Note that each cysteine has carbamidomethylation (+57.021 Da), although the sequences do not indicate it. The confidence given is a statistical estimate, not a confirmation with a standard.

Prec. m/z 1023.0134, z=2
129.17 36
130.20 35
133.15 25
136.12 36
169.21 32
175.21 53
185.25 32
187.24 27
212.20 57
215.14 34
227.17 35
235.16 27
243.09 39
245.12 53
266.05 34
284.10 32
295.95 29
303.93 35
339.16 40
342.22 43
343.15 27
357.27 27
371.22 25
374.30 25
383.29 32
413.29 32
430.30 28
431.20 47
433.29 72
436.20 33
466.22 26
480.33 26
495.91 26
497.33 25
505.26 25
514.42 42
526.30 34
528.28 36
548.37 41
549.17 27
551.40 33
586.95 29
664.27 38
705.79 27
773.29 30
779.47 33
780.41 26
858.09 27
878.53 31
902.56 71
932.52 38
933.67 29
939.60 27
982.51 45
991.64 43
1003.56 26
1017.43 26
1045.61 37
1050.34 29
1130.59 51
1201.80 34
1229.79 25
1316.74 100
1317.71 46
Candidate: QTAM[Oxidation]PAISVLDLLQDEER (0.99)
Modified residues: oxidation on M4
Chemical formula: C86H145N23O32S
Theoretical neutral mass: 2044.0147 Da
Mass error: -1.2 ppm
Bonds covered: 8 of 17
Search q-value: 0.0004
Protein: Afadin (rCG_29130, A6KS85)
Species: Rattus norvegicus
Annotated peaks:
175.21  y1
212.20  b2-H2O
430.30  b4-H2O
431.20  b4-NH3
433.29  y3
528.28  b5-NH3
548.37  y4
902.56  y7
1017.43  y8
1130.59  y9
1229.79  y10
1316.74  y11
1317.71  y11 M+1

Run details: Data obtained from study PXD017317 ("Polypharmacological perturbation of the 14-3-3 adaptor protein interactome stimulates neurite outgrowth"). Material from Rattus norvegicus was analysed. The sample: material: cortical neuron lysate; time: 7 days in vitro; extract: GST-14-3-3 epsilon pull-down. The proteins had been digested by trypsin. The measurements were made on Orbitrap Fusion. The fragment scans are low resolution (about ±0.5 m/z).